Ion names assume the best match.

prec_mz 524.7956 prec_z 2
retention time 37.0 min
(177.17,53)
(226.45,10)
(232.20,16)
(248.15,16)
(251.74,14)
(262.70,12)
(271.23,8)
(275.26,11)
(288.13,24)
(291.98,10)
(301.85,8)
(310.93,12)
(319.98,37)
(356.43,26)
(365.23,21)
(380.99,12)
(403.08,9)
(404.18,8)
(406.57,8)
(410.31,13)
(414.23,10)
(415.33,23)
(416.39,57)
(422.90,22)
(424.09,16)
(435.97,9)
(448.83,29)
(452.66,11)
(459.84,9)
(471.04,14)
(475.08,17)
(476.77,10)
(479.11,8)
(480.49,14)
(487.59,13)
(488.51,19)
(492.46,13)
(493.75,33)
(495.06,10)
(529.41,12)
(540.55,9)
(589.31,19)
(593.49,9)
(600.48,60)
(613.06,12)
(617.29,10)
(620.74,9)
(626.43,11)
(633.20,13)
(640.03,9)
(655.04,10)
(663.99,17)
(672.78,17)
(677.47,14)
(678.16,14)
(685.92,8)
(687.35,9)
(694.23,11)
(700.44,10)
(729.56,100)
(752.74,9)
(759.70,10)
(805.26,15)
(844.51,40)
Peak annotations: no ion series assigned
Ranked matches: none found
Measured neutral mass: 1047.577 Da

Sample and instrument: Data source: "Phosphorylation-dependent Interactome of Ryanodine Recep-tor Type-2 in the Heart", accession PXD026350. Sample source (organism): Mus musculus. The study maps proteins that bind the cardiac ryanodine receptor RyR2 in mouse ventricles and asks how phosphorylation at serine 2814 changes these interactions. Wild-type ventricular lysates were pulled down with anti-RyR2 antibody, IgG isotype control or beads only. Parallel anti-RyR2 pull-downs were done from wild-type, S2814A (non-phosphorylatable) and S2814D (phosphomimetic) knock-in mice. Sample conditions: material: heart ventricle lysate. Protease: trypsin. Spectra were recorded on LTQ Orbitrap Discovery using CID fragmentation. Fragment masses are of low resolution, good to about 0.5 m/z.